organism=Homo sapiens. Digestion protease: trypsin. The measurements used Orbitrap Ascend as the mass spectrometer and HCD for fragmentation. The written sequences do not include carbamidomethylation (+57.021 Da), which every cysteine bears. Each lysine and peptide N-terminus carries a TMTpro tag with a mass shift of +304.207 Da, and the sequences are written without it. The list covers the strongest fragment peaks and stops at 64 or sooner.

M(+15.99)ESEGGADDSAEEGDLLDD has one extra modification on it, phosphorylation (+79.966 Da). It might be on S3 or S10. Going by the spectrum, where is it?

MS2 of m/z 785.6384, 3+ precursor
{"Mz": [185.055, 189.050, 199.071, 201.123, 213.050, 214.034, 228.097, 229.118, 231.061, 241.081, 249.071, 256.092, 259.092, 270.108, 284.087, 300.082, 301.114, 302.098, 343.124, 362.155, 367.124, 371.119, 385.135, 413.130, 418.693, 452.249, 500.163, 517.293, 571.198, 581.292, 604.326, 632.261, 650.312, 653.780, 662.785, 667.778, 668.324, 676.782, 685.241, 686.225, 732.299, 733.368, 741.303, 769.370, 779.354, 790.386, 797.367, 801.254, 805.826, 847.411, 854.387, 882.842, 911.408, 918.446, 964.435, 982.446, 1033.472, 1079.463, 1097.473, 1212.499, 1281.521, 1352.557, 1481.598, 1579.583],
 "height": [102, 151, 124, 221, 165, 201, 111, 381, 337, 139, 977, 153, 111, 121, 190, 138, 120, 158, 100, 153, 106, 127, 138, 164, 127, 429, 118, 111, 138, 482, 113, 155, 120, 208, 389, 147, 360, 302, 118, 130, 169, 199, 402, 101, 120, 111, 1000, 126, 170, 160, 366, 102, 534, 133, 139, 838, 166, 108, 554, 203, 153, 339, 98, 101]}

Assigned site S10: M(+15.99)ESEGGADDS(+79.97)AEEGDLLDD. It is S10, and not S3, that fits b4 at 797.367, b7 at 982.446 and b8 at 1097.473.

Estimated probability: 0.99
Peak identities: 249.071 (y2) | 362.155 (y3) | 452.249 (b1) | 581.292 (b2) | 668.324 (b3) | 797.367 (b4) | 854.387 (b5) | 911.408 (b6) | 982.446 (b7) | 1097.473 (b8) | 1212.499 (b9) | 1579.583 (b12) | 231.061 (y2-H2O) | 517.293 (b2-CH4SO) | 604.326 (b3-CH4SO) | 650.312 (b3-H2O) | 733.368 (b4-CH4SO) | 779.354 (b4-H2O) | 790.386 (b5-CH4SO) | 847.411 (b6-CH4SO) | 918.446 (b7-CH4SO) | 964.435 (b7-H2O) | 1033.472 (b8-CH4SO) | 1079.463 (b8-H2O) | 1281.521 (b10-H3PO4) | 1352.557 (b11-H3PO4) | 1481.598 (b12-H3PO4) | 769.370 (a4) | 201.123 (internal DL-CO) | 229.118 (internal DL) | 241.081 (internal EE-H2O) | 259.092 (internal EE) | 301.114 (internal GGAD) | 302.098 (internal ADD)